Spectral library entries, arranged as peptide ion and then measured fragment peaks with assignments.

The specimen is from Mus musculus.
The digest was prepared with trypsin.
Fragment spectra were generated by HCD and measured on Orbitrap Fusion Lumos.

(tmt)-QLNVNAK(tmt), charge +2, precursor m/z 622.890
173.150 0.09, 176.160 0.06, 178.200 0.16, 178.207 0.05, 186.153 0.05, 188.160 0.04,
230.170 1.00 cleaved tag, 231.097 0.05, 239.150 0.06, 247.197 0.08, 259.093 0.12, 269.124 0.05,
330.234 0.32 a1, 358.229 0.68 b1, 368.193 0.04, 376.276 0.59 y1, 435.785 0.07, 443.318 0.08 a2,
447.313 0.28 y2, 471.313 0.30 b2, 489.360 0.27, 493.832 0.66, 514.262 0.09, 557.361 0.08 a3,
558.353 0.12, 561.356 0.42 y3, 585.356 0.51 b3, 602.444 0.23, 608.268 0.05, 613.870 0.23,
614.377 0.41 prec-NH3²⁺, 626.278 0.04, 643.305 0.04, 656.430 0.17 a4, 660.424 0.24 y4, 670.410 0.04,
684.425 0.27 b4, 731.487 0.29, 756.391 0.04, 757.441 0.06 y5-NH3, 774.468 0.39 y5, 781.441 0.04 b5-NH3,
785.436 0.05, 798.468 0.30 b5, 828.531 0.07, 829.530 0.08, 831.542 0.04, 832.541 0.06,
841.513 0.04 a6, 869.503 0.12 b6, 870.562 0.15, 887.491 0.08, 887.551 0.42 y6, 898.520 0.04,
969.631 0.05, 998.583 0.06, 1015.606 0.22, 1068.609 0.06, 1069.608 0.17, 1071.626 0.06,
1072.624 0.18, 1086.636 0.58, 1087.631 0.63, 1089.653 0.71
Confidence: confident